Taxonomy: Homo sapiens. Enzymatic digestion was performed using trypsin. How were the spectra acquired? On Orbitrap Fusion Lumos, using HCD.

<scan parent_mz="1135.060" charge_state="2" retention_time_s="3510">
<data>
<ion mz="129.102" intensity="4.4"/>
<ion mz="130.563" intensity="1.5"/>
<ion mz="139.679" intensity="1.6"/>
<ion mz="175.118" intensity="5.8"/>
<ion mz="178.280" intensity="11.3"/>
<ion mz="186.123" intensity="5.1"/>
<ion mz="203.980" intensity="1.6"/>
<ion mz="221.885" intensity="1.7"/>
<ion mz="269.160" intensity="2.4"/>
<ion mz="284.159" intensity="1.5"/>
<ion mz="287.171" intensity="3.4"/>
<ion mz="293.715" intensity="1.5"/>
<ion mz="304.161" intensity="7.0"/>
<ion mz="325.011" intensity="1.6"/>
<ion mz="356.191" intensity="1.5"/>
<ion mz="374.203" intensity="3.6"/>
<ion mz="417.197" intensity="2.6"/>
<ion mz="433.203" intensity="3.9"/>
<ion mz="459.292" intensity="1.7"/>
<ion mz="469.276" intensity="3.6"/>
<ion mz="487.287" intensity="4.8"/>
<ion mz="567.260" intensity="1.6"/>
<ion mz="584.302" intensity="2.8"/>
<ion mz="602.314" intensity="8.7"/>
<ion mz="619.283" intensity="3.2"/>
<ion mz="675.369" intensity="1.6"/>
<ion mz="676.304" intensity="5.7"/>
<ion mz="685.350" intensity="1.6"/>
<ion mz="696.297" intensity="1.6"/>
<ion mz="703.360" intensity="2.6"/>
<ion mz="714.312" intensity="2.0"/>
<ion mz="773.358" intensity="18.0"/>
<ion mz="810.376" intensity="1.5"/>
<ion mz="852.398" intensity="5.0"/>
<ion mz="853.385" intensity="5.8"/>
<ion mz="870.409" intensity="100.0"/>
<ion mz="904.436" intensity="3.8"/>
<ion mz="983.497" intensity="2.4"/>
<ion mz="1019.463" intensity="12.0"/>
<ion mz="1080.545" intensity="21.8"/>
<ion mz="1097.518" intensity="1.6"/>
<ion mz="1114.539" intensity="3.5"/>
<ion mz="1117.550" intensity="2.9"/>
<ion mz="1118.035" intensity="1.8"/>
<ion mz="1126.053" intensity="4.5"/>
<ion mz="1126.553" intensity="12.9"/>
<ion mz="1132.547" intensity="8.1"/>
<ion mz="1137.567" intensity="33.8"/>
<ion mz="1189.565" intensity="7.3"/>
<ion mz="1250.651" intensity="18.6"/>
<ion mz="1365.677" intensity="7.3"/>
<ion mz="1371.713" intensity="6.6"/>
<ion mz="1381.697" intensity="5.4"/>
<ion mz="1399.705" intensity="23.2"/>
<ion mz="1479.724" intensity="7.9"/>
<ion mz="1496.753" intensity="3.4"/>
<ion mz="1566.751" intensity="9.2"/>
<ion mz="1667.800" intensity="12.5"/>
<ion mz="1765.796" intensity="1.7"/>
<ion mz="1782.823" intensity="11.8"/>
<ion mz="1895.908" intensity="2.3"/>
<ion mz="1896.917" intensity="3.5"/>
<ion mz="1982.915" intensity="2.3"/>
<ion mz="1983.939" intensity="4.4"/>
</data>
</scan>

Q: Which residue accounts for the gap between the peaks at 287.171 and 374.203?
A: The difference is 87.032, which corresponds to serine (S), residue mass 87.032.

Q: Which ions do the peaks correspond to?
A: [(870.409, "y7"), (1137.567, "y10"), (1399.705, "b14"), (1080.545, "y9"), (1250.651, "y11"), (773.358, "y6"), (1126.553, "p-NH3 2+"), (1667.800, "y15"), (1019.463, "b10"), (1782.823, "y16"), (1566.751, "y14"), (602.314, "b6"), (1132.547, "b11"), (1479.724, "y13"), (1365.677, "y12"), (1189.565, "b12"), (304.161, "y2"), (1371.713, "a14"), (853.385, "y7-NH3"), (175.118, "y1"), (676.304, "y5"), (1381.697, "b14-H2O"), (186.123, "b2"), (852.398, "y7-H2O"), (487.287, "b5"), (1126.053, "p-H2O 2+"), (433.203, "y3"), (904.436, "b9"), (469.276, "b5-H2O"), (374.203, "b4"), (1114.539, "b11-H2O"), (1896.917, "y17 13C"), (287.171, "b3"), (1496.753, "b15"), (619.283, "y4"), (584.302, "b6-H2O"), (703.360, "b7"), (417.197, "int. TSLD"), (269.160, "b3-H2O"), (983.497, "y8"), (1895.908, "y17"), (459.292, "a5"), (1765.796, "y16-NH3"), (696.297, "int. PPGWEE"), (675.369, "a7"), (685.350, "b7-H2O"), (356.191, "b4-H2O")]

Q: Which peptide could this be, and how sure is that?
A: {"GKTSLDTSNDLGPLPPGWEER": 0.99}